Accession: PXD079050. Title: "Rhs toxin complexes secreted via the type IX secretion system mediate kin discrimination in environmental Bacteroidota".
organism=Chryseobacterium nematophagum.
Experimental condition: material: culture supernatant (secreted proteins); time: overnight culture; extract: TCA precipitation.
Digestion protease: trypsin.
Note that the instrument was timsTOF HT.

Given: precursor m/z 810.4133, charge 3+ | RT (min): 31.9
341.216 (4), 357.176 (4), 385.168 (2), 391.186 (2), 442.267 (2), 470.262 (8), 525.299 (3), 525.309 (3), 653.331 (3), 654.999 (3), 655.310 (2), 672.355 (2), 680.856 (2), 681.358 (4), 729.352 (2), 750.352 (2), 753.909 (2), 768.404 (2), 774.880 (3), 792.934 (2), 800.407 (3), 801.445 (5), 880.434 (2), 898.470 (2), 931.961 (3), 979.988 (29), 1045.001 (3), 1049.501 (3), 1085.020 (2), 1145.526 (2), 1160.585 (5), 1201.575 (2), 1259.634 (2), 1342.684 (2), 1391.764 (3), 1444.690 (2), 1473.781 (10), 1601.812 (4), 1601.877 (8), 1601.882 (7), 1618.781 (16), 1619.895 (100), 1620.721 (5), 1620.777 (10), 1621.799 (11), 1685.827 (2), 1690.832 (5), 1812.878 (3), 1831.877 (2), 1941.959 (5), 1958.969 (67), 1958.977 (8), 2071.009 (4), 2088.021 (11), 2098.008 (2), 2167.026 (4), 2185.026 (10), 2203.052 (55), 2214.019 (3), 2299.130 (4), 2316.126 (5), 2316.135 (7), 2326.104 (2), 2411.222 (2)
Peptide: IINEPTAAALAYGMDKNHKDQ(deam)K
Match probability: 75%
Lower-ranked matches: IINEPTAAALAYGMDKN(deam)HKDQK (5%)
The doubt is over which residue is modified.
Observed mass: 2428.218 Da
Peak identities (top candidate): b3 (341.22), INE internal (357.18), y3 (391.19), a4 (442.27), b4 (470.26), y13(2+) (774.88), y7 (898.47), y17(2+) (931.96), y19(2+) (1045.00), y10 (1201.58), y15 (1690.83), y18-H2O (1941.96), y19-H2O (2071.01), y20-H2O (2185.03), y20 (2203.05), y21-NH3 (2299.13), y21 (2316.13)